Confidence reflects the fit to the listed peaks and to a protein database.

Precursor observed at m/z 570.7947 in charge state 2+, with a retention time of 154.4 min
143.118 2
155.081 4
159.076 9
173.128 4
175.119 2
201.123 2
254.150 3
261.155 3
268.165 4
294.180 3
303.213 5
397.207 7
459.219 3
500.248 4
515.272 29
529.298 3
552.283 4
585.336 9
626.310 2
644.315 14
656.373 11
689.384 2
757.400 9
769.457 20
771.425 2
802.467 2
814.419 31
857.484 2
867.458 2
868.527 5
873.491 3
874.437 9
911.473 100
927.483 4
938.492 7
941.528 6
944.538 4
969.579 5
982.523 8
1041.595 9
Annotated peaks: y1 175.119, y4 515.272, y5 644.315, y6 757.400, y7 814.419, y8 911.473, b2 159.076, b7 626.310, PG internal 155.081, PGL internal 268.165, PGLE internal 397.207
Best candidate: SAAPGLEPWGR, probability 99%
Error: +2.2 ppm; Intensity explained: 59%; Bonds covered: 7 of 10; From protein: 2-isopropylmalate synthase (leuA, A0A2I1HZK8); Observed mass: 1139.575 Da; Order not shown by the fragments: S1-A2, P8-G10

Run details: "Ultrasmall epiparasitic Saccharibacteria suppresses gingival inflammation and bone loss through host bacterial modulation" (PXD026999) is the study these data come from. Organism: Schaalia odontolytica. Recorded for this sample: material: cell wall; medium: brain heart infusion (BHI) broth; time: 24 h growth; extract: mutanolysin-released cell wall proteins. The sample was digested using trypsin. Acquisition was done on Orbitrap Fusion.